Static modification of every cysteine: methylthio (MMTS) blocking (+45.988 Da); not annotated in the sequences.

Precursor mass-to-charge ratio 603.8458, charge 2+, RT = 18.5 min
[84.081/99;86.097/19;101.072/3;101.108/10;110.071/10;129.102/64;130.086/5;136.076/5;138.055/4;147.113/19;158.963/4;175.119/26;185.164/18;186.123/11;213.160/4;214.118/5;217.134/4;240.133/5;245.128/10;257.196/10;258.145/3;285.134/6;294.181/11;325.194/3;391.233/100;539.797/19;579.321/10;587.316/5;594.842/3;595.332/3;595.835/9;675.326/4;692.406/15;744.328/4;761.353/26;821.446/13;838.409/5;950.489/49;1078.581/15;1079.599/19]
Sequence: KKEELYLQR, 99%
Formula: C54H91N15O16
Calculated mass: 1205.6768 Da
Error: +0.2 ppm
Intensity explained: 46%
Bonds covered: 6 of 8
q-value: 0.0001
Protein match: Structural maintenance of chromosomes protein 4 (SMC4, Q9NTJ3)
Protein's organism: Homo sapiens
Neutral mass: 1205.677 Da
Order not shown by the fragments: Y6-Q8
Ion assignments: 84.081 -> imm K-NH3, 86.097 -> imm L/I, 101.072 -> imm Q, 101.108 -> a1, 136.076 -> imm Y, 175.119 -> y1, 257.196 -> b2, 258.145 -> b4²⁺, 539.797 -> y8²⁺, 579.321 -> y4, 594.842 -> prec-H2O²⁺, 595.332 -> prec-NH3²⁺, 692.406 -> y5, 821.446 -> y6, 950.489 -> y7, 1078.581 -> y8

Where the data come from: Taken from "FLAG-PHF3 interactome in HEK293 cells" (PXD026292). The sample is from Homo sapiens. Conditions of this sample: strain: HEK293T; material: cells (anti-FLAG immunoprecipitate); treatment: empty vector control; time: 48 h after transfection; extract: glycine eluate, trypsin digest. The peptides result from digestion with trypsin. MS/MS on Q Exactive, fragmentation by HCD.